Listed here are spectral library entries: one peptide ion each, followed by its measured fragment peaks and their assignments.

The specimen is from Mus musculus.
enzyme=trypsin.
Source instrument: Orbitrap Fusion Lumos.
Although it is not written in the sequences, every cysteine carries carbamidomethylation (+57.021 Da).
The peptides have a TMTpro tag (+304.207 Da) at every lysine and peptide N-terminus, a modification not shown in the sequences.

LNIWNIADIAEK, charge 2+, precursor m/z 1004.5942
532.342 / 999 "b2"
645.425 / 684 "b3"
719.448 / 660
945.555 / 584 "b5"
418.300 / 539 "b1"
451.323 / 456 "y1"
651.403 / 389 "y3"
617.433 / 356 "a3"
305.217 / 354 "cleaved tag"
764.489 / 317 "y4"
230.172 / 314
721.449 / 312
831.511 / 296 "b4"
580.367 / 293 "y2"
1058.647 / 274 "b6"
620.381 / 256
390.307 / 242 "a1"
1244.693 / 213 "b8"
879.514 / 191 "y5"
950.562 / 189 "y6"
644.425 / 187
504.347 / 186 "a2"
394.207 / 169
417.301 / 134
531.342 / 133
212.104 / 122
550.348 / 117
414.205 / 109
325.189 / 106
1063.638 / 106 "y7"
388.289 / 101
549.352 / 94
120.081 / 91
135.972 / 85
136.090 / 83
104.957 / 69
Estimated confidence: very strong

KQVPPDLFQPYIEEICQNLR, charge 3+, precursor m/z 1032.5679
1434.708 / 999 "y11"
482.826 / 995 "b3²⁺"
637.396 / 956 "b6²⁺"
433.294 / 640 "b2²⁺"
964.653 / 625 "b3"
865.577 / 556 "b2"
693.938 / 511 "b7²⁺"
468.831 / 399
230.172 / 349
1061.509 / 349 "y8"
369.263 / 304 "b1²⁺"
136.077 / 302 "Y immonium"
690.343 / 292 "y5"
305.213 / 286
175.121 / 253 "y1"
1174.585 / 248 "y9"
423.226 / 239 "int PPDL"
1014.523 / 228
233.131 / 226
567.875 / 215
110.072 / 212
266.971 / 206
401.449 / 201
269.860 / 200
225.089 / 196
153.877 / 186
Estimated confidence: very strong

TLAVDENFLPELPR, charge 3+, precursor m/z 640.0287
611.354 / 999 "y5"
590.386 / 928 "b3"
120.081 / 861 "F immonium"
519.348 / 407 "b2"
804.480 / 403 "b5"
689.456 / 352 "b4"
175.120 / 284 "y1"
255.147 / 262 "y2-NH3"
385.257 / 261 "y3"
227.104 / 250 "int PE"
110.072 / 247
272.173 / 239 "y2"
451.321 / 233
724.438 / 225 "y6"
1125.716 / 224
406.262 / 221 "b1"
323.225 / 209
418.298 / 208
1124.731 / 194
230.172 / 186
933.532 / 185 "b6"
245.077 / 180 "int DE"
1047.566 / 169 "b7"
305.216 / 162 "cleaved tag"
548.323 / 154
102.056 / 150 "E immonium"
531.386 / 124
514.301 / 123 "y4"
564.409 / 122
306.180 / 121 "y5²⁺"
136.077 / 111
159.093 / 105
717.445 / 103
871.505 / 102 "y7"
215.104 / 99 "int VD"
340.188 / 97 "int LPE"
390.308 / 92
183.150 / 87
750.487 / 83
217.083 / 82 "int DE-CO"
Estimated confidence: very strong

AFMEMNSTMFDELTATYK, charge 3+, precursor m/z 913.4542
783.406 / 999 "b4"
451.322 / 650 "y1"
104.053 / 378 "M immonium"
614.386 / 366 "y2"
715.433 / 347 "y3"
654.363 / 324 "b3"
523.322 / 260 "b2"
786.471 / 219 "y4"
1028.490 / 196 "b6"
915.452 / 182
887.521 / 173 "y5"
120.081 / 160 "F immonium"
376.253 / 155 "b1"
549.261 / 148
230.171 / 138
1198.561 / 133 "b8-H2O"
550.390 / 124
245.078 / 120 "int DE"
590.779 / 101
663.476 / 98
1115.522 / 97 "b7"
263.105 / 96 "int FD"
246.092 / 96 "int MN"
305.216 / 95 "cleaved tag"
1216.570 / 82 "b8"
392.146 / 76 "int FDE"
599.784 / 71
1097.517 / 69 "b7-H2O"
755.411 / 68 "a4"
102.055 / 67 "E immonium"
558.265 / 64
394.145 / 62 "int MFD"
810.545 / 56
159.092 / 55
1054.618 / 55
392.207 / 54
457.727 / 51
267.110 / 50
869.514 / 49 "y5-H2O"
251.122 / 48
Estimated confidence: very strong

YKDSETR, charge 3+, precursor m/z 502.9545
299.063 / 999
149.045 / 649
1196.611 / 559
344.978 / 534
281.053 / 474
167.056 / 443
276.168 / 430 "y2"
492.244 / 412 "y4"
1194.603 / 340
415.038 / 283
676.367 / 281
1198.608 / 281
175.120 / 249 "y1"
359.031 / 203
1184.574 / 163
675.866 / 151
221.085 / 146
230.171 / 139
1179.593 / 135
239.096 / 130
548.374 / 97
1178.587 / 90
673.359 / 85
1177.586 / 81
305.216 / 78 "cleaved tag"
341.020 / 75
187.145 / 71
158.093 / 70 "y1-NH3"
259.141 / 70 "y2-NH3"
1222.598 / 68
110.072 / 67
508.308 / 67 "b3²⁺"
1176.589 / 65
667.857 / 64
1167.550 / 63
1225.605 / 57
1224.600 / 56
326.968 / 55
860.494 / 51
451.324 / 51
Estimated confidence: very strong

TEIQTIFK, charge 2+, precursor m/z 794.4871
535.308 / 999 "b2"
230.171 / 712
598.390 / 643 "y2"
776.450 / 633 "b4"
648.394 / 602 "b3"
136.076 / 562
877.505 / 496 "b5"
451.324 / 462 "y1"
406.264 / 409 "b1"
1432.848 / 357
305.215 / 356 "cleaved tag"
812.531 / 305 "y4"
859.488 / 304 "b5-H2O"
620.391 / 252 "a3"
582.325 / 217
619.380 / 215
711.477 / 206 "y3"
1431.853 / 175
507.315 / 157 "a2"
159.093 / 154
990.594 / 152 "b6"
833.474 / 151
940.602 / 147 "y5"
972.570 / 135 "b6-H2O"
183.150 / 132
849.513 / 130
104.054 / 127
748.449 / 122
845.468 / 121
175.119 / 115
943.435 / 112
567.261 / 103
923.568 / 103 "y5-NH3"
1137.651 / 102 "b7"
120.081 / 102 "F immonium"
418.301 / 98
812.355 / 95
388.292 / 95
1053.676 / 93 "y6"
649.406 / 90
Estimated confidence: very strong